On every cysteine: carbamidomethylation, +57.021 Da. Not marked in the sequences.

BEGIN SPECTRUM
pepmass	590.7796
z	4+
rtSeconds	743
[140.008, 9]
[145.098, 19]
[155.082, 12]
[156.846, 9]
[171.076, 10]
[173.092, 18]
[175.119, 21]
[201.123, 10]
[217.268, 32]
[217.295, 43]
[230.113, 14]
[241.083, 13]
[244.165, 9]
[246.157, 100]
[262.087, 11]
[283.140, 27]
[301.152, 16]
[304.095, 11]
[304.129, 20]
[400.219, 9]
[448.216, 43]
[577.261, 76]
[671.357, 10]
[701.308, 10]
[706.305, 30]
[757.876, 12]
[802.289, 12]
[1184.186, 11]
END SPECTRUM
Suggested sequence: ATQVGEKPAKDESANQEESDAR
Confidence: 90%
Share of listed intensity explained: 62%
Backbone bonds with an ion: 8 of 21
Protein match: Vasodilator-stimulated phosphoprotein (VASP, Q2TA49)
Location: 280-301
Organism: Bos taurus
Order not fixed by the main ion series: A1-T2, G5-Q16, S19-D20
Marked peaks: 246.157 (y2) | 577.261 (y5) | 448.216 (y4) | 706.305 (y6) | 283.140 (b3-H2O) | 175.119 (y1) | 145.098 (a2) | 173.092 (b2) | 301.152 (b3) | 230.113 (TQ internal) | 155.082 (b2-H2O) | 400.219 (b4)

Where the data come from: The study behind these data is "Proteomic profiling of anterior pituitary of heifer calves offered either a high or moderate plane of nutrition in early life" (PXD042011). The sample was obtained from Bos taurus. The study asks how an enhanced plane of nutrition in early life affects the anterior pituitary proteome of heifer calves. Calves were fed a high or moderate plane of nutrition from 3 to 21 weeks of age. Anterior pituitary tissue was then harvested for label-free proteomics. Frozen pituitary tissue was bead-homogenised and the protein extracted, then digested with the PreOmics iST kit. Label-free LC-MS/MS used an M-Class UPLC coupled to a Q Exactive HF-X in random order. Proteins were quantified with MaxQuant. Sample details: material: anterior pituitary; treatment: high plane of nutrition; time: 21 weeks of age. Digestion enzyme: trypsin. The fragments were produced by HCD.